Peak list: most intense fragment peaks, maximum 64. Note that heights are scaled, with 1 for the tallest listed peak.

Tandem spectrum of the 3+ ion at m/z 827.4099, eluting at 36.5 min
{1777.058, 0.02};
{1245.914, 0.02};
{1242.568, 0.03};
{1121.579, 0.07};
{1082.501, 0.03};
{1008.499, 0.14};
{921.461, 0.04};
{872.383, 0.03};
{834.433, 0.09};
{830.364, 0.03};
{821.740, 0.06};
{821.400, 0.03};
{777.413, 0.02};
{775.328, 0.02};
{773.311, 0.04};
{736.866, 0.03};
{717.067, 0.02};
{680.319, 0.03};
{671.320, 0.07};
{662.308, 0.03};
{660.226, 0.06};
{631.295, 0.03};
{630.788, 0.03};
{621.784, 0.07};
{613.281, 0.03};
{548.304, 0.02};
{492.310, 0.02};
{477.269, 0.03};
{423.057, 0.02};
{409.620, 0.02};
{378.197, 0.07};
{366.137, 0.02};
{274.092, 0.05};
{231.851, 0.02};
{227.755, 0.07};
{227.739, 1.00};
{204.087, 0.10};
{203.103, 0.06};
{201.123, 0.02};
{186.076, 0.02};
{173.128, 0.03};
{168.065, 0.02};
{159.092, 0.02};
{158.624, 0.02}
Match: YEHDDIVSTVTVLSSGTQAVSGSK (0.99)
Modified residues: none | Formula: C105H170N28O41 | Precursor mass error: +0.0 ppm | Bonds covered: 12 of 23 | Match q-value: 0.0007 | Observed mass: 2479.208 Da | Stretches of unproven order: Y1-D5, S8-T11, T17-Q18, S21-K24
Peak assignments: {"y4+": 378.197, "y5+": 477.269, "y6+": 548.304, "y8+": 777.413, "y9+": 834.433, "y10+": 921.461, "y11+": 1008.499, "y12+": 1121.579, "b5+": 660.226, "b6+": 773.311, "b7+": 872.383, "b11++": 630.788, "b12++": 680.319, "b13++": 736.866, "b11-H2O+": 1242.568, "b11-H2O++": 621.784, "b12-H2O++": 671.320, "p-H2O+++": 821.400, "p-NH3+++": 821.740, "b11++ isotope": 631.295}

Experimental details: The sample was digested using trypsin. Fragmentation: HCD.